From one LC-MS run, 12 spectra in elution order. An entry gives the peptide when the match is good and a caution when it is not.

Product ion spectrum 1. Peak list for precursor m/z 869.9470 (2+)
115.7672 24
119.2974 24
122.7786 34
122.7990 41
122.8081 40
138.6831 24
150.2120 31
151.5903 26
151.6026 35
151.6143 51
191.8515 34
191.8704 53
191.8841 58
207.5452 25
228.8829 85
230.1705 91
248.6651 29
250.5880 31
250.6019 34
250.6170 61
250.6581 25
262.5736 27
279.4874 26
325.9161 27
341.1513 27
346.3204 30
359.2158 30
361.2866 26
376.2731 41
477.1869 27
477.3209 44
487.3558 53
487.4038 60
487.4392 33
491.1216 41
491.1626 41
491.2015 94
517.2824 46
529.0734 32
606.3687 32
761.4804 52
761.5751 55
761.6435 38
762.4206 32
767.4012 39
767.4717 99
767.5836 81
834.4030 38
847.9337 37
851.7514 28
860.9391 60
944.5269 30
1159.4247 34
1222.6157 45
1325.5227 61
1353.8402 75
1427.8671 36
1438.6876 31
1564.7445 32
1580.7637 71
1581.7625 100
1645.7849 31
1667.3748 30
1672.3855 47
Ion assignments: 376.2731 y1 +K[+229.1629], 477.3209 y2 +T, 606.3687 y3 +E, 1222.6157 y9, 1438.6876 y11 +SE, 517.2824 b3 +[+229.1629]-ASE, 834.4030 b6 +TTD, 860.9391 parent-H2O++, 230.1705 whole tag
Proposed sequence: [+229.1629]-ASETTDANNETK[+229.1629], highly likely
Bonds covered: 6 of 11
Source protein: Peptide ABC transporter substrate-binding protein (BWR10_00980, A0A0E3CQF7)

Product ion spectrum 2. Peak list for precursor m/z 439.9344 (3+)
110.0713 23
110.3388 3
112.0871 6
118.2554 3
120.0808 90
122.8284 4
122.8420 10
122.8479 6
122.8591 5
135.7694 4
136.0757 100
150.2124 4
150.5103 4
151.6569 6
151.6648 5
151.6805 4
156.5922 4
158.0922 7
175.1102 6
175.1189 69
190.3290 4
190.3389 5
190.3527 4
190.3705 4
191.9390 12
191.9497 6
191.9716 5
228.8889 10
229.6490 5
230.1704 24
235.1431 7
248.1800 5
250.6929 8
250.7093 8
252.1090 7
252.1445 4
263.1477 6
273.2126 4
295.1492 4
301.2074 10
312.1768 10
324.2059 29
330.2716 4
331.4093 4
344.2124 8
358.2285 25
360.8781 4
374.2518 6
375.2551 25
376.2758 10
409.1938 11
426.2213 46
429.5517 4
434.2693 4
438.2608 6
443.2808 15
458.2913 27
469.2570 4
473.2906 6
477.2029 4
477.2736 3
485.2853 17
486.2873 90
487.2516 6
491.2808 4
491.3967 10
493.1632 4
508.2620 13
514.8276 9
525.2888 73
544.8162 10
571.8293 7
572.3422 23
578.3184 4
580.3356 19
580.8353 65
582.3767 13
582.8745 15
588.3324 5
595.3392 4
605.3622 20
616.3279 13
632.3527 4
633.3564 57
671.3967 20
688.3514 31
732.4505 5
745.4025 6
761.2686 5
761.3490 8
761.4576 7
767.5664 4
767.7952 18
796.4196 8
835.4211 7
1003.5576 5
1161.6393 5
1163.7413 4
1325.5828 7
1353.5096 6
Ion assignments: 175.1189 y1 +R, 324.2059 y3++ +K[+229.1629]D, 438.2608 y5++ +ID, 344.2124 b1 +[+229.1629]-N, 443.2808 b2 +V, 671.3967 b4 +ID, 514.8276 b5++ +K[+229.1629], 572.3422 b6++ +D, 158.0922 y1-NH3, 745.4025 y4-NH3, 112.0871 R-NH3 immonium, 230.1704 whole tag
Proposed sequence: [+229.1629]-NVIDK[+229.1629]DR, about even
Likely also present: [+229.1629]-AGQFYVNHR (3+, m/z 440.91): 312.1768 y2, 358.2285 b2, 426.2213 y3, 486.2873 b3, 525.2888 y4, 633.3564 b4, 688.3514 y5, 796.4196 b5, 835.4211 y6

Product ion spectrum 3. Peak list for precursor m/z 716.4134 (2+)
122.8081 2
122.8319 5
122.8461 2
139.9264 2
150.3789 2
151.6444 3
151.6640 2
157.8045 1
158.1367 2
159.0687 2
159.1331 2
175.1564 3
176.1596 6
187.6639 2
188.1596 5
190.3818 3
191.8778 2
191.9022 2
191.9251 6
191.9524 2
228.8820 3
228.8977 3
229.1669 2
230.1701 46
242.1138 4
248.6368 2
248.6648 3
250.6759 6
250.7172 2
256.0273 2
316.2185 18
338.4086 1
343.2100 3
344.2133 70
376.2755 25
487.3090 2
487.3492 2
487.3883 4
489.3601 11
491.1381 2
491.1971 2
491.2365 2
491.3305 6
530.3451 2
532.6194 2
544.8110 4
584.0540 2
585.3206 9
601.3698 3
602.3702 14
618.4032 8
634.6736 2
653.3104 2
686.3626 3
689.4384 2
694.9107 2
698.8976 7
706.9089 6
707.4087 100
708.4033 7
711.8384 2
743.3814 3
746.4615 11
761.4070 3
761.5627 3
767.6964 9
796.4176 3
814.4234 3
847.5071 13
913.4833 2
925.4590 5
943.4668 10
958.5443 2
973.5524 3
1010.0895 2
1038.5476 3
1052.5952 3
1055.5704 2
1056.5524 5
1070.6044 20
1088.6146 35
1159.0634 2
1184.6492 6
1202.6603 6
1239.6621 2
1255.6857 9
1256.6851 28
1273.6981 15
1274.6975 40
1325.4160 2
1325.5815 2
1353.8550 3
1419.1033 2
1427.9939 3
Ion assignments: 376.2755 y1 +K[+229.1629], 489.3601 y2 +L, 618.4032 y3 +E, 746.4615 y4 +Q, 686.3626 b4, 814.4234 b5 +Q, 943.4668 b6 +E, 1056.5524 b7 +L, 601.3698 y3-NH3, 1070.6044 y7-NH3, 796.4176 b5-H2O, 925.4590 b6-H2O, 1038.5476 b7-H2O, 707.4087 parent-H2O++, 230.1701 whole tag
Proposed sequence: [+229.1629]-DQVNQELK[+229.1629], about even

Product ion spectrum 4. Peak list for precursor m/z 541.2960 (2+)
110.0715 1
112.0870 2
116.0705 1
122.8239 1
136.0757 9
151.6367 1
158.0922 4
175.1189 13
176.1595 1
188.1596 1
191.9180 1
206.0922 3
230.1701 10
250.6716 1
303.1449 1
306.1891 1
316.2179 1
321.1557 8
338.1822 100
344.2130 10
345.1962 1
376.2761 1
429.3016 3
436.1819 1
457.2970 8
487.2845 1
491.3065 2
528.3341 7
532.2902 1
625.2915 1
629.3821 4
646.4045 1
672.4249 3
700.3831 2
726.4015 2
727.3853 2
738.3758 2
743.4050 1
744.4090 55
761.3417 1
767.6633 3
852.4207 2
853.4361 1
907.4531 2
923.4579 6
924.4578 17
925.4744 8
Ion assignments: 175.1189 y1 +R, 338.1822 y2 +Y, 625.2915 y5 +ATD, 738.3758 y6 +L, 344.2130 b1 +[+229.1629]-N, 457.2970 b2 +L, 528.3341 b3 +A, 629.3821 b4 +T, 744.4090 b5 +D, 158.0922 y1-NH3, 321.1557 y2-NH3, 436.1819 y3-NH3, 726.4015 b5-H2O, 727.3853 b5-NH3, 316.2179 a1, 429.3016 a2, 532.2902 parent-H2O++, 112.0870 R-NH3 immonium, 136.0757 Y immonium, 230.1701 whole tag
Proposed sequence: [+229.1629]-NLATDYR, more likely than not

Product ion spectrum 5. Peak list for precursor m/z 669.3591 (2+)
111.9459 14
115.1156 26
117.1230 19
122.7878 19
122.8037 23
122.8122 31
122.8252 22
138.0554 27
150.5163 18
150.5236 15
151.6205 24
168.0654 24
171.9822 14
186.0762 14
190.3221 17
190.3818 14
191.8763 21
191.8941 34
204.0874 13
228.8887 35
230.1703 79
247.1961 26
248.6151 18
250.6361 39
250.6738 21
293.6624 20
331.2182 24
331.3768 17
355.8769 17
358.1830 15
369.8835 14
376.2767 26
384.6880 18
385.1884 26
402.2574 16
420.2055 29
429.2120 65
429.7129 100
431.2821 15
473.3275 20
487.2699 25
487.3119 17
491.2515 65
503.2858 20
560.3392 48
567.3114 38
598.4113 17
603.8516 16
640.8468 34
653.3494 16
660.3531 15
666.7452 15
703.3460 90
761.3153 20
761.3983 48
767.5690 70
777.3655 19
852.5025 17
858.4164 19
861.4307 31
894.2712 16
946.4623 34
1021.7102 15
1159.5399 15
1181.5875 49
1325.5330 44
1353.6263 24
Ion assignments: none
Proposed sequence: no peptide assigned

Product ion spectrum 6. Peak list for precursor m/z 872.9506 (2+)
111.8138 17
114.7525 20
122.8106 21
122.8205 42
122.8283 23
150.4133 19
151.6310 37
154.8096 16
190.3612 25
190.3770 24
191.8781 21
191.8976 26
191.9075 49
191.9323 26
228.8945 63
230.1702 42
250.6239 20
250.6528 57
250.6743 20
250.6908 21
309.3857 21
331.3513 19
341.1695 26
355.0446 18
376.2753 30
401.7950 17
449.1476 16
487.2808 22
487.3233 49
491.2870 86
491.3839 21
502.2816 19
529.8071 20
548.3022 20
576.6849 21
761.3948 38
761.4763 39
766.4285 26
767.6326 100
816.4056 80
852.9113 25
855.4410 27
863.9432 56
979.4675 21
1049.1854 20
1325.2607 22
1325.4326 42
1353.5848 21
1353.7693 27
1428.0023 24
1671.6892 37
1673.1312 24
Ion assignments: none
Proposed sequence: not identified

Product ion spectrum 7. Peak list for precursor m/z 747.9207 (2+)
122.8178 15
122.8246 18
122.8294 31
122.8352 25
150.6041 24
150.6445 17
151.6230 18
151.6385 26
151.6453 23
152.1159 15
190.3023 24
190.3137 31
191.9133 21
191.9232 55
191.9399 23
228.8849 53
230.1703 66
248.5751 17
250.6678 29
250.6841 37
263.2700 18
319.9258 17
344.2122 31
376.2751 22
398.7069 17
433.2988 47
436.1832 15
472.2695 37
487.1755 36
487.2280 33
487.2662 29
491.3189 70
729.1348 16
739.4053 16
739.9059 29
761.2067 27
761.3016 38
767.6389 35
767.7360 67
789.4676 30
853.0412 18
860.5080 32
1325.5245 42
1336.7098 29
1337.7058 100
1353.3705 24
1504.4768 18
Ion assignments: 376.2751 y1 +K[+229.1629], 433.2988 y2 +G, 789.4676 y6, 860.5080 y7 +A, 344.2122 b1 +[+229.1629]-N, 472.2695 b2 +Q, 739.4053 parent-NH3++, 230.1703 whole tag, 739.9059 parent-NH3++ 13C
Proposed sequence: [+229.1629]-NQYAGAVEGK[+229.1629], highly likely
Bonds covered: 6 of 9

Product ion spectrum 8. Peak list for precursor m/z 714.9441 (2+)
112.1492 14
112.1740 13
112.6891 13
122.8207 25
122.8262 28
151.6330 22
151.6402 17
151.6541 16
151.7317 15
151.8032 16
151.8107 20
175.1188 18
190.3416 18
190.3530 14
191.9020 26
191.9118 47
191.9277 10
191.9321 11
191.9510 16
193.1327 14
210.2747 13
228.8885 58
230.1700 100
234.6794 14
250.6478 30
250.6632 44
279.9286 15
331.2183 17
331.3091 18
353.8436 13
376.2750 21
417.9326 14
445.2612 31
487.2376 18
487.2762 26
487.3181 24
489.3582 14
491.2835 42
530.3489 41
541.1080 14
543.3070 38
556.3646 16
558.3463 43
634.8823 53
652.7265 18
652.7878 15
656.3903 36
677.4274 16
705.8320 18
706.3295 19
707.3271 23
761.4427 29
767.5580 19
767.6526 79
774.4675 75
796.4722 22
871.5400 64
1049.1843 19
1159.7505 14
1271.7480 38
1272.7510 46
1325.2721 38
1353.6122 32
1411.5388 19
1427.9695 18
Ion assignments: 376.2750 y1 +K[+229.1629], 489.3582 y2 +L, 871.5400 y6, 331.2183 b1 +[+229.1629]-T, 445.2612 b2 +N, 558.3463 b3 +I, 530.3489 a3, 230.1700 whole tag
Proposed sequence: [+229.1629]-TNIPVGELK[+229.1629], about even

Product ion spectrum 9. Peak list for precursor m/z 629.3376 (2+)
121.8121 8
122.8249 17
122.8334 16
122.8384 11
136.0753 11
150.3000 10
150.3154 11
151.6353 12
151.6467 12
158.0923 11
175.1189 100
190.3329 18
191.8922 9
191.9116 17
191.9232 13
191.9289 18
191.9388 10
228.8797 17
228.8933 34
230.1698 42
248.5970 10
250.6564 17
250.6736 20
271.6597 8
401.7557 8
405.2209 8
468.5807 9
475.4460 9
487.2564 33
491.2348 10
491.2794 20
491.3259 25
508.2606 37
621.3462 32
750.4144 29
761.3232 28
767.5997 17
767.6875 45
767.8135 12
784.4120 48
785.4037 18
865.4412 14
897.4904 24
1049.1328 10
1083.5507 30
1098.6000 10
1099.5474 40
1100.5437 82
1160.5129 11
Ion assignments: 175.1189 y1 +R, 750.4144 y6, 865.4412 y7 +D, 508.2606 b2 +[+229.1629]-YD, 621.3462 b3 +L, 784.4120 b4 +Y, 897.4904 b5 +I, 1083.5507 b7 +AD, 158.0923 y1-NH3, 136.0753 Y immonium, 230.1698 whole tag
Proposed sequence: [+229.1629]-YDLYIADR, highly likely
Bonds covered: 6 of 7
Source protein: YxjI (BWR10_04515, A0A2A5L6T7)

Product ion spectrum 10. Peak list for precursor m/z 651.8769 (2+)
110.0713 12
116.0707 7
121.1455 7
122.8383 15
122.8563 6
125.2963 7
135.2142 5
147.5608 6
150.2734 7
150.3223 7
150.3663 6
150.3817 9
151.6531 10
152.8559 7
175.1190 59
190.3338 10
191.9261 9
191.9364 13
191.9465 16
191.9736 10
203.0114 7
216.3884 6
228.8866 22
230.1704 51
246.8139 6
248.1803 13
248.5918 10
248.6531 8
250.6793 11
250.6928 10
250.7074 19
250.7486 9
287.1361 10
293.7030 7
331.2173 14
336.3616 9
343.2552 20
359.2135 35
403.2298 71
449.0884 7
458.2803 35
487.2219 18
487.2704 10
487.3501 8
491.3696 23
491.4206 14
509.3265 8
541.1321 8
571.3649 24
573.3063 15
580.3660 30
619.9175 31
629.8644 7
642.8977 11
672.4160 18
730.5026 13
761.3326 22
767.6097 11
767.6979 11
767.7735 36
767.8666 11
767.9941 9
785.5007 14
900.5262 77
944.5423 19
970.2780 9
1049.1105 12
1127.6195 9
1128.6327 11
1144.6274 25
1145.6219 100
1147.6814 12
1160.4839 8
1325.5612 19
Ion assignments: 175.1190 y1 +R, 403.2298 y3 +VE, 944.5423 y8, 359.2135 b1 +[+229.1629]-E, 458.2803 b2 +V, 571.3649 b3 +L, 672.4160 b4 +T, 785.5007 b5 +L, 900.5262 b6 +D, 1128.6327 b8 +VE, 287.1361 y2-NH3, 331.2173 a1, 230.1704 whole tag
Proposed sequence: [+229.1629]-EVLTLDVER, more likely than not

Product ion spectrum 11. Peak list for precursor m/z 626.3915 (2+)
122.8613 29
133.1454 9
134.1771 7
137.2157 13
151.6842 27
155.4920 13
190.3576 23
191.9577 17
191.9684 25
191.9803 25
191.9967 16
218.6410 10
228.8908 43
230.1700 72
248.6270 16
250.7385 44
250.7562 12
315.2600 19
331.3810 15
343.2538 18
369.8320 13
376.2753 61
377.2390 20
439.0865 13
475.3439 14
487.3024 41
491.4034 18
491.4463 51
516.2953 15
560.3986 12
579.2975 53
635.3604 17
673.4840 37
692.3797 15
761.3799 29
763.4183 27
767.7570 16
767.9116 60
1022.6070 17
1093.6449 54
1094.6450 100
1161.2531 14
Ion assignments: 376.2753 y1 +K[+229.1629], 560.3986 y3 +AL, 673.4840 y4 +I, 377.2390 b1 +[+229.1629]-F, 579.2975 b3 +SD, 692.3797 b4 +I, 763.4183 b5 +A, 230.1700 whole tag
Proposed sequence: [+229.1629]-FSDIALK[+229.1629], more likely than not

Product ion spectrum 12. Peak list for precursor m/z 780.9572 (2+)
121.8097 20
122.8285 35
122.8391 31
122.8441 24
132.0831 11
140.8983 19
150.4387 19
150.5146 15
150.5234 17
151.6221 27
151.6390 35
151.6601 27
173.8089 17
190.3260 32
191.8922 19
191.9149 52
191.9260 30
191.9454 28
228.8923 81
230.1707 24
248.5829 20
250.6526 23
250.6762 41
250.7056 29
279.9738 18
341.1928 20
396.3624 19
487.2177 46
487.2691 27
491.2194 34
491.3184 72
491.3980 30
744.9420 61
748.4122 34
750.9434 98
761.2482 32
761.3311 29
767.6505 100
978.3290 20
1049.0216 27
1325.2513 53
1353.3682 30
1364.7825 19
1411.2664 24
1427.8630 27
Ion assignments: none
Proposed sequence: no peptide assigned

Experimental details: Source species: Lacticaseibacillus rhamnosus. Proteins were digested with trypsin. For these spectra the fragmentation method was HCD.